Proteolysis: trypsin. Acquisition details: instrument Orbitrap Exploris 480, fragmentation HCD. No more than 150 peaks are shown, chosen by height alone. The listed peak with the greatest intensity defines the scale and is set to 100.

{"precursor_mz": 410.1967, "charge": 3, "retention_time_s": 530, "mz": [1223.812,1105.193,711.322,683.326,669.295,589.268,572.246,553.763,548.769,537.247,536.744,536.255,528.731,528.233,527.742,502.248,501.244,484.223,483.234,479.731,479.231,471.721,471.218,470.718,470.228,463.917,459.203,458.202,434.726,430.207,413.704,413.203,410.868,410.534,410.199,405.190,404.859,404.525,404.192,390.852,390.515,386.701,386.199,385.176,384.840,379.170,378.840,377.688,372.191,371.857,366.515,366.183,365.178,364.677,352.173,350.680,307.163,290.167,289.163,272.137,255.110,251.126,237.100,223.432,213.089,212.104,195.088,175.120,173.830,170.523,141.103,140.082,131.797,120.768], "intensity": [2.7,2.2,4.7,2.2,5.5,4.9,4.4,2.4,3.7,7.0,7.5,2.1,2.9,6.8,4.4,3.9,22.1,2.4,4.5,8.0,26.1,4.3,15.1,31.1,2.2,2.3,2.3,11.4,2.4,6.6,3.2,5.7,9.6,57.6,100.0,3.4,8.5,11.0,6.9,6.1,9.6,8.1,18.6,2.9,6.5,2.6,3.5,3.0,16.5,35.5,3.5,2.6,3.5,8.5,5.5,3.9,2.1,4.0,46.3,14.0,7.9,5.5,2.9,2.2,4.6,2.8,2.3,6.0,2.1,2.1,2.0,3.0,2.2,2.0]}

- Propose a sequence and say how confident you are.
  DRGENRPDNR
Probability: 99%

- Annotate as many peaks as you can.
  {"410.199": "precursor+++", "410.534": "precursor+++ isotope", "289.163": "y2", "371.857": "y9+++", "470.718": "b8++", "479.231": "y8++", "501.244": "y4", "386.199": "y6++", "372.191": "y9+++ isotope", "471.218": "b8++ isotope", "272.137": "b2", "458.202": "b4", "404.525": "precursor-NH3+++", "410.868": "precursor+++ 2nd isotope", "404.859": "precursor-NH3+++ isotope", "364.677": "b6++", "386.701": "y6++ isotope", "479.731": "y8++ isotope", "255.110": "b2-NH3", "404.192": "y3", "430.207": "a4", "175.120": "y1", "413.203": "b7++", "251.126": "y4++", "711.322": "b6-NH3", "213.089": "internal PD", "483.234": "y4-H2O", "527.742": "b9++", "572.246": "b5", "471.721": "b8++ 2nd isotope", "290.167": "y2 isotope", "502.248": "y4 isotope", "548.769": "y9-NH3++", "365.178": "b6++ isotope", "405.190": "precursor-NH3+++ 2nd isotope", "413.704": "b7++ isotope", "377.688": "y6-NH3++", "484.223": "y4-NH3", "459.203": "b4 isotope", "470.228": "y8-H2O++"}